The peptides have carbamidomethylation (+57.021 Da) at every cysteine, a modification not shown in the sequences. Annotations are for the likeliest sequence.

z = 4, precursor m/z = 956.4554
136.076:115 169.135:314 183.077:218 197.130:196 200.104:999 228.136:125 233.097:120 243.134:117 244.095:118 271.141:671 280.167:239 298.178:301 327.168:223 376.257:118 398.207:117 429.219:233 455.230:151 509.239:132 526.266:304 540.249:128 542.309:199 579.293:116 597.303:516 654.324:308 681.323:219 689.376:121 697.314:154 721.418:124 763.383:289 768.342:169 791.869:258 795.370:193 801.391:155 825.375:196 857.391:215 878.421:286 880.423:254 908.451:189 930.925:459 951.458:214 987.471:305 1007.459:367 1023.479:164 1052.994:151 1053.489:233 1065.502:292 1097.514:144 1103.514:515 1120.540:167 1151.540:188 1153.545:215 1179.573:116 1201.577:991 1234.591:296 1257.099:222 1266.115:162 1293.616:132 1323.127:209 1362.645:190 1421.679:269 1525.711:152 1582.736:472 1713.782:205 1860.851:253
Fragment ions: 376.257 y3 +TKK | 763.383 y6 +EEE | 878.421 y7 +D | 1007.459 y8 +E | 1120.540 y9 +I | 1234.591 y10 +N | 1362.645 y11 +Q | 1525.711 y12 +Y | 509.239 y12^3 | 1582.736 y13 +G | 791.869 y13^2 | 1713.782 y14 +M | 857.391 y14^2 | 1860.851 y15 +F | 930.925 y15^2 | 987.471 y16^2 +I | 1052.994 y17^2 +M | 1103.514 y18^2 +T | 1201.577 y20^2 +PV | 801.391 y20^3 | 1323.127 y22^2 +DQ | 200.104 b2 +AQ | 271.141 b3 +A | 455.230 b5 +PS | 526.266 b6 +A | 597.303 b7 +A | 654.324 b8 +G | 880.423 b10 +PE | 951.458 b11 +A | 1065.502 b12 +N | 1293.616 b14 +LD | 1421.679 b15 +Q | 1257.099 y21-17^2 | 183.077 b2-17 | 579.293 b7-18 | 169.135 int(PV-28) | 197.130 int(PV) | 228.136 int(NL) | 233.097 int(TM) | 243.134 int(IE) | 244.095 int(DQ) | 280.167 int(PVT-18) | 298.178 int(PVT) | 327.168 int(APSA) | 429.219 int(PVTM) | 689.376 int(PVTMIF) | 136.076 imm. Y | 1053.489 y17^2 13C
Leading candidate: AQAPSAAGPEANLDQPVTMIFMGYQNIEDEEETKK
Confidence in the match: 0.99
Could also be: n/a
Elemental formula: C164H256N42O59S2; Theoretical neutral mass: 3821.7764 Da; Mass error: +4.2 ppm; Backbone bonds with an ion: 26 of 34; Observed mass: 3821.792 Da; Order not fixed by the main ion series: A1-Q2, P4-S5, P9-E10, P16-V17, T33-K35

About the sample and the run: Species of origin: Homo sapiens. Fragmentation = HCD.